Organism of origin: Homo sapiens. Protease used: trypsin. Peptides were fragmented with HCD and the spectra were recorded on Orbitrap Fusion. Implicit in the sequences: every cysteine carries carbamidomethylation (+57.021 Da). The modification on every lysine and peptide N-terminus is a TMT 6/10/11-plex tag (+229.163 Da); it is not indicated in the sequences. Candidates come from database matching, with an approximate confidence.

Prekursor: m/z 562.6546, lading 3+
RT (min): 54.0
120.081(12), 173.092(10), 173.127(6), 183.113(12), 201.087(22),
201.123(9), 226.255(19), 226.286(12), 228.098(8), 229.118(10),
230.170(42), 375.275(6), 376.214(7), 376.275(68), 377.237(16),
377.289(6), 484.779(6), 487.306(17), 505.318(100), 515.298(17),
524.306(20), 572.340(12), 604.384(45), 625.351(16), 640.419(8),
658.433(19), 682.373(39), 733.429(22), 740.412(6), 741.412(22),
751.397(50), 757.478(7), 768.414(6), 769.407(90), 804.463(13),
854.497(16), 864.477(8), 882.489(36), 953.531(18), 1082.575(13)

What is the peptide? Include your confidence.
FFTGSLAEVEK
Match confidence: almost certain

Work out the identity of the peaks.
  120.081 immonium F
  173.092 AE-CO internal
  173.127 SL-CO internal
  183.113 SL-H2O internal
  201.087 AE internal
  201.123 SL internal
  229.118 EV internal
  230.170 cleaved tag
  376.275 y1
  377.237 b1
  487.306 y2-H2O
  505.318 y2
  524.306 b2
  604.384 y3
  625.351 b3
  682.373 b4
  733.429 y4
  741.412 a5
  751.397 b5-H2O
  769.407 b5
  804.463 y5
  854.497 a6
  864.477 b6-H2O
  882.489 b6
  953.531 b7
  1082.575 b8

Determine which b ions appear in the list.
b1, b2, b3, b4, b5, b6, b7 and b8.

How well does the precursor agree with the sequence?
Theoretical m/z = 562.6553, thus error = -1.3 ppm.